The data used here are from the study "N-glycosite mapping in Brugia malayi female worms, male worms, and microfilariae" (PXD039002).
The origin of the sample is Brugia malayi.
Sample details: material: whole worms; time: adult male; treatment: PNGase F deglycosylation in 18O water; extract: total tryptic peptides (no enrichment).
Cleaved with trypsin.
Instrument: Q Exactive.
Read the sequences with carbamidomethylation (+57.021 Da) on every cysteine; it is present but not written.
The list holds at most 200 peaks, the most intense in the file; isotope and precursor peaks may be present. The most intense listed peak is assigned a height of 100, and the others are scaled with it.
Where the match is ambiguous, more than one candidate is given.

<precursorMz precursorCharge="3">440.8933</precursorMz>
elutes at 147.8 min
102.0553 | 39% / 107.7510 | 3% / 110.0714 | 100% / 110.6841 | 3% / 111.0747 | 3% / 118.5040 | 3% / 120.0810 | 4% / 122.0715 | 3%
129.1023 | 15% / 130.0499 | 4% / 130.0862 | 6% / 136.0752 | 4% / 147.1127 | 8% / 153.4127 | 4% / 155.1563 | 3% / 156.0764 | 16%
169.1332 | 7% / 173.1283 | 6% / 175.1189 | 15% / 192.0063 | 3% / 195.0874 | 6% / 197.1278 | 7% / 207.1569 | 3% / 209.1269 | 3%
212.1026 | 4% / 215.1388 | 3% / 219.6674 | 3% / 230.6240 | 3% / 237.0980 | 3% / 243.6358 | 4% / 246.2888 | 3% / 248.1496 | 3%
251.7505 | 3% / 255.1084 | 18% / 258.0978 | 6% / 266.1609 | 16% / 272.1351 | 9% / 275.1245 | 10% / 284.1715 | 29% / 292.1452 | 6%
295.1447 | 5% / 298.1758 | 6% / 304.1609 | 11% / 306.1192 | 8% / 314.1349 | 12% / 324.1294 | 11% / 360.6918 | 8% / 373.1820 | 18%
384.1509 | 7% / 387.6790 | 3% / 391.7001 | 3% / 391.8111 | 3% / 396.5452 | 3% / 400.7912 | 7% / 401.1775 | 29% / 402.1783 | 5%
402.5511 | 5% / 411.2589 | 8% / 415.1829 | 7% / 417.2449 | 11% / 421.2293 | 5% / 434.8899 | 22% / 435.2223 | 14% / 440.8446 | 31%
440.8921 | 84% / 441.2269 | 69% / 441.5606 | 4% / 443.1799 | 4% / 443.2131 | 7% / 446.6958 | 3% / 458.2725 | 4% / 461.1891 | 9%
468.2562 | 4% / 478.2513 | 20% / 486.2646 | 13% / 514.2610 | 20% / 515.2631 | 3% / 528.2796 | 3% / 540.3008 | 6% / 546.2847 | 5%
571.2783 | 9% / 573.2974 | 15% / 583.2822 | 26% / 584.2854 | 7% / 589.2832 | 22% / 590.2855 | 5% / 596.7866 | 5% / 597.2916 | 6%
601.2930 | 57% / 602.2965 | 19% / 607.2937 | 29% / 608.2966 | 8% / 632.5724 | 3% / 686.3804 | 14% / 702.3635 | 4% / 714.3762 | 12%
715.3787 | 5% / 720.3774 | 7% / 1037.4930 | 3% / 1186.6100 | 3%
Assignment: DRELSIEGHHK [99%]
Mods: none
Molecular formula: C55H89N19O19
Calculated mass: 1319.6582 Da
Intensity explained: 75%
Backbone bonds with an ion: 10 of 10
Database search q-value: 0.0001
Identified fragments: imm(E) = 102.0553, imm(H) = 110.0714, imm(H) M+1 = 111.0747, y1-H2O = 129.1023, y1-NH3 = 130.0862, y1 = 147.1127, internal GH = 195.0874, b2-NH3 = 255.1084, y2-H2O = 266.1609, b2 = 272.1351, internal HH = 275.1245, y2 = 284.1715, b5-H2O^2+ = 292.1452, y5-H2O^2+ = 295.1447, internal EGH-H2O = 306.1192, internal EGH = 324.1294, y6^2+ = 360.6918, a3 = 373.1820, b3-NH3 = 384.1509, b3 = 401.1775, b3 M+1 = 402.1783, y10^3+ = 402.5511, y3 = 421.2293, parent-H2O^3+ = 434.8899, parent-H2O^3+ M+1 = 435.2223, parent^3+ = 440.8921, parent^3+ M+1 = 441.2269, parent^3+ M+2 = 441.5606, internal EGHH = 461.1891, y4 = 478.2513, a4 = 486.2646, b4 = 514.2610, b4 M+1 = 515.2631, a5 = 573.2974, b5-H2O = 583.2822, b5-H2O M+1 = 584.2854, y5-H2O = 589.2832, y5-H2O M+1 = 590.2855, b5 = 601.2930, b5 M+1 = 602.2965, y5 = 607.2937, y5 M+1 = 608.2966, a6 = 686.3804, y6-H2O = 702.3635, b6 = 714.3762, b6 M+1 = 715.3787, y6 = 720.3774, b9 = 1037.4930